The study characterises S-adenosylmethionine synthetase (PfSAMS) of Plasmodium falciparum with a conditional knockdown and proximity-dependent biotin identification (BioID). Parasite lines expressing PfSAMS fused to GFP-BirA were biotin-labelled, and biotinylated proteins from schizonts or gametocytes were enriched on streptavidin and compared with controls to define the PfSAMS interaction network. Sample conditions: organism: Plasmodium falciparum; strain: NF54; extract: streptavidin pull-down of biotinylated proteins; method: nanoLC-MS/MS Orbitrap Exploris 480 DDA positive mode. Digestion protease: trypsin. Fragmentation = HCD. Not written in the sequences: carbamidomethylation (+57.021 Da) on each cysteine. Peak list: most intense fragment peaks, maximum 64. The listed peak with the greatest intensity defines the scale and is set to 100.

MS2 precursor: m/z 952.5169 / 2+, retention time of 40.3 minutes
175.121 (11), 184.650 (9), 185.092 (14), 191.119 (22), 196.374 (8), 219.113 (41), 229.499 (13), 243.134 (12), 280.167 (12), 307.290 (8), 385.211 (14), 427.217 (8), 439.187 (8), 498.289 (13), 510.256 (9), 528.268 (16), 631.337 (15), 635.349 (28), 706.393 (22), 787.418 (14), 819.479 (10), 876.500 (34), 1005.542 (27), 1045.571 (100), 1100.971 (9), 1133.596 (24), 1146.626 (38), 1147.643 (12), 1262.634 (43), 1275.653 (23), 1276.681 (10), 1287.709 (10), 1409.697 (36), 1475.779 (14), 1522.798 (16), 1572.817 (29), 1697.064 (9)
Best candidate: AFLPSIETPGFIQENLK [high, 90%]
Mods: none | Molecular formula: C89H138N20O26 | Calculated mass: 1903.0091 Da | Error: +5.3 ppm | Bond coverage: 7 of 16 | Neutral mass: 1903.019 Da | Residues the ladder does not order: A1-F2, S5-I6, P9-I12, Q13-K17
Peak labels:
1045.571 y9
219.113 b2
1146.626 y10
1572.817 y14
1275.653 y11
191.119 a2
528.268 internal PSIET
631.337 y5
1475.779 y13
427.217 internal PSIE